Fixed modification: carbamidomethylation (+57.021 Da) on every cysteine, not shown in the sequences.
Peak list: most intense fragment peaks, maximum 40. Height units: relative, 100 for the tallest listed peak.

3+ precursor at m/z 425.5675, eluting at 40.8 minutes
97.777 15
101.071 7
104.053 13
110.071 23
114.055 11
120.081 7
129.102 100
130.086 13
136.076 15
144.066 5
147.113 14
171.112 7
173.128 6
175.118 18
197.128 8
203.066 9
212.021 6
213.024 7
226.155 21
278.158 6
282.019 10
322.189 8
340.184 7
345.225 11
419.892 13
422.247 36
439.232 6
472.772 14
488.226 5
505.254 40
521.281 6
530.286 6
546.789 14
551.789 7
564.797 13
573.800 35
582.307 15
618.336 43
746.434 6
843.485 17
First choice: KSDTPKLCGLR
Match confidence: secure
Other candidates: none close
Modifications: only the fixed ones; Molecular formula: C53H95N17O17S; Theoretical neutral mass: 1273.6813 Da; Mass error: -0.5 ppm; Bonds covered: 9 of 10; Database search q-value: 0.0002
Annotated peaks: 171.112 -> internal-GL, 175.118 -> y1, 203.066 -> internal-SD, 226.155 -> internal-PK, 345.225 -> y3, 419.892 -> prec-NH3+++, 422.247 -> y7++, 472.772 -> y8++, 488.226 -> y4-NH3, 505.254 -> y4, 521.281 -> y9-H2O++, 530.286 -> y9++, 564.797 -> y10-H2O++, 573.800 -> y10++, 618.336 -> y5, 746.434 -> y6, 843.485 -> y7

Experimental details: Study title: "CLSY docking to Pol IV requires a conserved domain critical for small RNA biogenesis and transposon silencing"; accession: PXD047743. Source species: Arabidopsis thaliana. The digest was prepared with trypsin. Mass spectrometer: Q Exactive.